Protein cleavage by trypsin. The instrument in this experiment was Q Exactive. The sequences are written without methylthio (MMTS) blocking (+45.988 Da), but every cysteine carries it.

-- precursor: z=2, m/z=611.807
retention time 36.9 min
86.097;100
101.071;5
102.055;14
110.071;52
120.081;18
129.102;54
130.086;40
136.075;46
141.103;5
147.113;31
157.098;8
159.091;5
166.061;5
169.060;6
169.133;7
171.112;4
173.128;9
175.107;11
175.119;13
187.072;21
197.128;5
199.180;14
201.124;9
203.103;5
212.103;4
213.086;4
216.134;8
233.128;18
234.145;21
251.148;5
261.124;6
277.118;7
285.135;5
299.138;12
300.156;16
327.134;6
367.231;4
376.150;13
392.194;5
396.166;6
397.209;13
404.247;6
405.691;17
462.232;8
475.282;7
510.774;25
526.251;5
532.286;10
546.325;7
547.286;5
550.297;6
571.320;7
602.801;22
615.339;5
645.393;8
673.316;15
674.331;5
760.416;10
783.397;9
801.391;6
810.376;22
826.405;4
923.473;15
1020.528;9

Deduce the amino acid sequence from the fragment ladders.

The neutral mass calculated from the precursor m/z 611.807 and charge 2+ is 1221.599 Da.

y ladder, starting at 19.018 for water plus a proton, read from the C-terminus:
y1 147.113: +128.095 = K
y2 234.145: +87.032 = S
y3 397.209: +163.064 = Y
y4 526.251: +129.042 = E
y5 673.316: +147.065 = F
y6 810.376: +137.060 = H
y7 923.473: +113.097 = L/I
Remaining mass between the last y ion and MH+: 299.13 = a stretch of undetermined residues

Reading the b ions from the N-terminus, with a proton (1.007) as the start:
b(n) 187.072: +186.065 = a gap consistent with W, or A + D, or E + G
b(n) 300.156: +113.084 = L/I
b(n) 550.297: +250.141 = a gap consistent with H + L/I
b(n) 826.405: +276.108 = a gap consistent with E + F
From the last b ion to the whole peptide (MH+ - H2O): 378.19 = a stretch of undetermined residues

Putting the steps together: (186.065 Da)LLHFEYSK. This is not a full sequence. Any L could be I.

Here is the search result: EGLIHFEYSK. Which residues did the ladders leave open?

The gap of 186.065 is EG, calculated 186.064.
Calculated mass 1221.603 Da; observed 1221.599 Da.

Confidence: very high, 99%
Assigned peaks: 147.113 is y1, 234.145 is y2, 397.209 is y3, 526.251 is y4, 673.316 is y5, 810.376 is y6, 405.691 is y6^2+, 923.473 is y7, 462.232 is y7^2+, 547.286 is y9^2+, 187.072 is b2, 300.156 is b3, 550.297 is b5, 826.405 is b7, 129.102 is y1-H2O, 130.086 is y1-NH3, 216.134 is y2-H2O, 169.060 is b2-H2O, 532.286 is b5-H2O, 102.055 is a1, 602.801 is precursor-H2O^2+, 171.112 is internal-GL, 251.148 is internal-IH, 277.118 is internal-FE, 285.135 is internal-HF, 86.097 is imm L/I, 110.071 is imm H, 120.081 is imm F, 136.075 is imm Y